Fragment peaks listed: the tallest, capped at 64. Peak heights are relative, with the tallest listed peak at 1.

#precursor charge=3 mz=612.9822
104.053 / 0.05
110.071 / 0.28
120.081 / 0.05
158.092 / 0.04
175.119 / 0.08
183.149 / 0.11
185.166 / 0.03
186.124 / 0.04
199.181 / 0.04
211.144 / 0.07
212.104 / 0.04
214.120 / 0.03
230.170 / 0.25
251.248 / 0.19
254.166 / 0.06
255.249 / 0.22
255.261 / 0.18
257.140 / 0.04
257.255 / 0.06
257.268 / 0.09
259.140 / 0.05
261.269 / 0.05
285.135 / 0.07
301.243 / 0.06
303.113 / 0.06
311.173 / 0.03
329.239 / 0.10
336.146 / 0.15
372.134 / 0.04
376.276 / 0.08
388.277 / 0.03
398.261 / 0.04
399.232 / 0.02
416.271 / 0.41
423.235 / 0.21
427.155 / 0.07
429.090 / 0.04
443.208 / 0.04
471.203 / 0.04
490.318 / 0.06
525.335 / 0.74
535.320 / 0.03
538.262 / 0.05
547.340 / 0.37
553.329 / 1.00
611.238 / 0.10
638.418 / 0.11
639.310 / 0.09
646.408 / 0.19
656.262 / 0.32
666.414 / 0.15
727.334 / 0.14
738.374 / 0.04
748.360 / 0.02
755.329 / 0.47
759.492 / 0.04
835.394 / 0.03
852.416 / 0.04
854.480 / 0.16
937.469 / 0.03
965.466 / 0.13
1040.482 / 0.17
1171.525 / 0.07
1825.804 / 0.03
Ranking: {"[TMT6plex]-VSHLMGMNVTDFTR": "high"}
Modifications: a TMT 6/10/11-plex tag on the N-terminus
Calculated monoisotopic mass: 1835.9225 Da
Precursor mass error: +1.2 ppm
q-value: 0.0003
Organism: Cyprinodon variegatus
Observed mass: 1835.925 Da
Residues whose order the peaks leave open: F12-T13
Annotation: {"Imm-M": 104.05, "Imm-H": 110.07, "Imm-F": 120.08, "y1-NH3": 158.09, "y1": 175.12, "int NV-CO": 186.12, "int NV": 214.12, "tag ion": 230.17, "y2-NH3": 259.14, "a1": 301.24, "int GMN": 303.11, "b1": 329.24, "a2": 388.28, "b2-H2O": 398.26, "b5^2": 399.23, "b2": 416.27, "y3": 423.24, "a3": 525.34, "b3-H2O": 535.32, "y4": 538.26, "b3": 553.33, "a4": 638.42, "y5": 639.31, "b4": 666.41, "y6": 738.37, "y7-NH3": 835.39, "y7": 852.42, "b6": 854.48, "y9": 1040.48, "y10": 1171.53}

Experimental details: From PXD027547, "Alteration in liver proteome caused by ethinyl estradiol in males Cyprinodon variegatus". Species of origin: Cyprinodon variegatus. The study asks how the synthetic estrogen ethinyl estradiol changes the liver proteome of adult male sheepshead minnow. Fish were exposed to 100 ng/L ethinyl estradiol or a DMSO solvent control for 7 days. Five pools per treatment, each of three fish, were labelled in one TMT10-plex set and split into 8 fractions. Sample conditions: run type: fraction series; material: liver; sex: male; TMT mix: 5 ethinyl estradiol 100 ng/L pools and 5 solvent control (DMSO) pools; time: 7 days exposure. Enzymatic digestion was performed using trypsin. Instrument | LTQ Orbitrap Elite.